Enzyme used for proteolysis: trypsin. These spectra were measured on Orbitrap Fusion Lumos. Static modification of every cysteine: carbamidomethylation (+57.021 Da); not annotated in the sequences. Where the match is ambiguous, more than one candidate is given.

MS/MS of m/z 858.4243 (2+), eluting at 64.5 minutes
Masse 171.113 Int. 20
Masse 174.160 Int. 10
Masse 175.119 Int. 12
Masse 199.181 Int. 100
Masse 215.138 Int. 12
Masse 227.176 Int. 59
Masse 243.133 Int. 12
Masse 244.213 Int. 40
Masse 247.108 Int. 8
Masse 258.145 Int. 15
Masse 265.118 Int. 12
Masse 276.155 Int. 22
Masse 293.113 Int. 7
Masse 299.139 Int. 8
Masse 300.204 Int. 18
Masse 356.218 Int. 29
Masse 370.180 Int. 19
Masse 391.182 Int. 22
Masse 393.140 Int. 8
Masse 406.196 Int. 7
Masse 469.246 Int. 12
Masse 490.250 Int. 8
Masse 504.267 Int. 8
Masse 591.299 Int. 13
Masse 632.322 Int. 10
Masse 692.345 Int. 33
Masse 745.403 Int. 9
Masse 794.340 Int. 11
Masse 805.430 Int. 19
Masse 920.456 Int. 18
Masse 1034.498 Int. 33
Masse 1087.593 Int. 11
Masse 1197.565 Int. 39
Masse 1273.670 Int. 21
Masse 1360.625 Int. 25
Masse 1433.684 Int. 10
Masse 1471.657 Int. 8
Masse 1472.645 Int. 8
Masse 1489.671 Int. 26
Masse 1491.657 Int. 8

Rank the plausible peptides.
LIEYYNDITSDEIK - 95%

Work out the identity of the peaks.
ion	m/z
a2	199.181
b2	227.176
y10	1197.565
y6	692.345
y9	1034.498
b3	356.218
y12	1489.671
y11	1360.625
y7	805.430
y8	920.456
y5	591.299
internal EY-28	265.118
internal IE	243.133
internal IT	215.138
internal YND	393.140
y4	504.267
y12-17	1472.645
y12-18	1471.657
internal EY	293.113
internal IEY	406.196

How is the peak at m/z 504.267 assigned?
m/z 504.267 is labelled y4, which refers to the last 4 residues (DEIK), charge 1+.